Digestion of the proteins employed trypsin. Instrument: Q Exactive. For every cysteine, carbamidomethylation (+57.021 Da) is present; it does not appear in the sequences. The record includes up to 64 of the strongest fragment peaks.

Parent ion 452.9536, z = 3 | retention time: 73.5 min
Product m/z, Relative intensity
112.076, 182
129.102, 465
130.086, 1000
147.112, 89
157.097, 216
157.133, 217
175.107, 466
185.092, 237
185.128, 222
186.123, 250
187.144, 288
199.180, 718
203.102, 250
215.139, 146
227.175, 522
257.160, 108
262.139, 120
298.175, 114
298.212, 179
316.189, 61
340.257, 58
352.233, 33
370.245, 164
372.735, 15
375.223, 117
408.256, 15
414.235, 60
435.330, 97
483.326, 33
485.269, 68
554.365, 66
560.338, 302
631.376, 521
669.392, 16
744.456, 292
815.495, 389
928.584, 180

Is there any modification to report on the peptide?
The answer is no.

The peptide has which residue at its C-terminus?
Lysine, K.

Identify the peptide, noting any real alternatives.
TTLLLALAGKLDK (confidence 0.99)

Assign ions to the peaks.
129.102 is y1-H2O+; 130.086 is y1-NH3+; 147.112 is y1+; 157.133 is internal LA-CO; 175.107 is a2+; 185.092 is b2-H2O+; 185.128 is internal LA; 186.123 is internal GK; 187.144 is internal TL-CO; 199.180 is internal LL-CO; 203.102 is b2+; 215.139 is internal TL; 227.175 is internal LL; 257.160 is internal AGK; 262.139 is y2+; 298.175 is b3-H2O+; 298.212 is internal LLA; 316.189 is b3+; 340.257 is internal LLL; 370.245 is internal LAGK; 372.735 is y7++; 375.223 is y3+; 408.256 is y8++; 414.235 is internal GKLD; 560.338 is y5+; 631.376 is y6+; 744.456 is y7+; 815.495 is y8+; 928.584 is y9+